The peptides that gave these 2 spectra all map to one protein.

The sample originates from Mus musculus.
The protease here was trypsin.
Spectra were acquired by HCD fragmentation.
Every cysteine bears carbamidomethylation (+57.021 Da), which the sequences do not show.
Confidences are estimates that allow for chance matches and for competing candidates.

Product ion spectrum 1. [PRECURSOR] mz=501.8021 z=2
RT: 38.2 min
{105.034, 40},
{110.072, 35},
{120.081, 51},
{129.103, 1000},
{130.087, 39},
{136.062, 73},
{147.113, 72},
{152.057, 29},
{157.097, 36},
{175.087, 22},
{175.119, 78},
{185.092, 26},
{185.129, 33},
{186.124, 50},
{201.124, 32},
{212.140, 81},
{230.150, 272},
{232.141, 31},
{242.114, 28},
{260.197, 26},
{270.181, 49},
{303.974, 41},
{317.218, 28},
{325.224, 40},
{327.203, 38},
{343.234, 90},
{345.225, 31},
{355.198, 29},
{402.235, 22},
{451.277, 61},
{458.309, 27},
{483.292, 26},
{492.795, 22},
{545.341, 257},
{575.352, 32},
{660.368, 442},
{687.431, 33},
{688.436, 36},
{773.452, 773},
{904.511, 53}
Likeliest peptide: TKIDSLLGR
Confidence: confident, 99%
Peak annotations: y7 773.45, y6 660.37, b2 230.15, y5 545.34, b3 343.23, b2-H2O 212.14, y1 175.12, y8++ 451.28, b3-H2O 325.22, SL internal 201.12, y2 232.14, y3 345.23, y4 458.31, parent-H2O++ 492.80

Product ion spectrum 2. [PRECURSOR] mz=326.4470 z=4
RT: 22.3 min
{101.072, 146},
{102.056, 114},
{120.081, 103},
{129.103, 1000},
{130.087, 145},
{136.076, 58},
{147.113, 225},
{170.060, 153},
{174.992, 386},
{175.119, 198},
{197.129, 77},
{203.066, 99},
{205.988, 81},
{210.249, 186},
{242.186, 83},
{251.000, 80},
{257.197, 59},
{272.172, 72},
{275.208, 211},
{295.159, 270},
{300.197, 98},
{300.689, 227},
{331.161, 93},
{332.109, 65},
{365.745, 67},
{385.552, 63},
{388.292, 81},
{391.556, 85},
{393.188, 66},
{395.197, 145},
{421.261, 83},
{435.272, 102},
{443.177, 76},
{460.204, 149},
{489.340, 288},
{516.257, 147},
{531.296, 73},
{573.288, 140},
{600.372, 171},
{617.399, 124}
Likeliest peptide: LKSDELQTIKK
Confidence: confident, 99%
Peak annotations: y1-H2O 129.10, y4 489.34, y5-NH3++ 300.69, y1 147.11, y2 275.21, y5-NH3 600.37, KSDE internal 460.20, immonium Q 101.07, y1-NH3 130.09, b5 573.29, y5 617.40, immonium E 102.06, y5-H2O++ 300.20, KSD internal 331.16, b2 242.19, y7-H2O++ 421.26, y3 388.29, y9++ 531.30, y6++ 365.75, SDE internal 332.11, y2-H2O 257.20

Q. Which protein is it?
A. RNA-binding Raly-like protein (Ralyl, Q8BTF8).

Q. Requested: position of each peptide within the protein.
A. LKSDELQTIKK (193-203), TKIDSLLGR (210-218).

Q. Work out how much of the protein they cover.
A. 7%, that is 20 of 293 residues.